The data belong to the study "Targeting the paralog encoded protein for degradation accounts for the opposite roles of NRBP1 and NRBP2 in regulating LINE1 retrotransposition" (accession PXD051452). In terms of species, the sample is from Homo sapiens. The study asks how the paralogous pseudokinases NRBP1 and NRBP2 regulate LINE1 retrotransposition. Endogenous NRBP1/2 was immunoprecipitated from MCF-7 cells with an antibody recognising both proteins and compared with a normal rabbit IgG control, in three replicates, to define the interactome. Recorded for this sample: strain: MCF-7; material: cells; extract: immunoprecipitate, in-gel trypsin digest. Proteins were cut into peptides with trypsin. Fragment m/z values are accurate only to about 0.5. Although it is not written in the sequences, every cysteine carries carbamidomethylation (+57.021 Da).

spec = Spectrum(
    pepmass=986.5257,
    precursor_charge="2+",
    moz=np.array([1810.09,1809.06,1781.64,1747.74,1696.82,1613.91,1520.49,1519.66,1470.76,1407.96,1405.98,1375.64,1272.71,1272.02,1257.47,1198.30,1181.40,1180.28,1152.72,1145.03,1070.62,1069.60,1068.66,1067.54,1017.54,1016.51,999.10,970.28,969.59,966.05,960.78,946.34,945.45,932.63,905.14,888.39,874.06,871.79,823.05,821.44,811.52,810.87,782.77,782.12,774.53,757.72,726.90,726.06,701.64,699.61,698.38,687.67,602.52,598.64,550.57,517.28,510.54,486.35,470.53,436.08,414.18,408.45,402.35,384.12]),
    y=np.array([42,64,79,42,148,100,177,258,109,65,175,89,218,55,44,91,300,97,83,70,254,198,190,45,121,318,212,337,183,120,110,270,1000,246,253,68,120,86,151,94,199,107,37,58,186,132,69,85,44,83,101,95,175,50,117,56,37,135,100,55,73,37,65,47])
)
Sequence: QPQVDM[Oxidation]LQEISNSLLIK
How sure: high
Mods: oxidation on M6
Backbone bonds with an ion: 5 of 16
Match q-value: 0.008
Protein match: Nesprin-2 (SYNE2, Q8WXH0)
Position in protein: 6717-6733
Protein's organism: Homo sapiens
Order taken from the database: Q1-P2, Q3-V4, D5-Q8, E9-I10, S11-S13, L14-K17
Peak annotations: b4-NH3 = 436.08 | y4 = 486.35 | b6-NH3 = 698.38 | y7 = 774.53 | y15 2+ = 874.06 | y9 = 1016.51 | y9 M+1 = 1017.54 | b9-H2O = 1067.54 | b10-NH3 = 1181.40 | b10 = 1198.30 | y13 = 1519.66 | y13 M+1 = 1520.49 | b16-NH3 = 1809.06 | b16-NH3 M+1 = 1810.09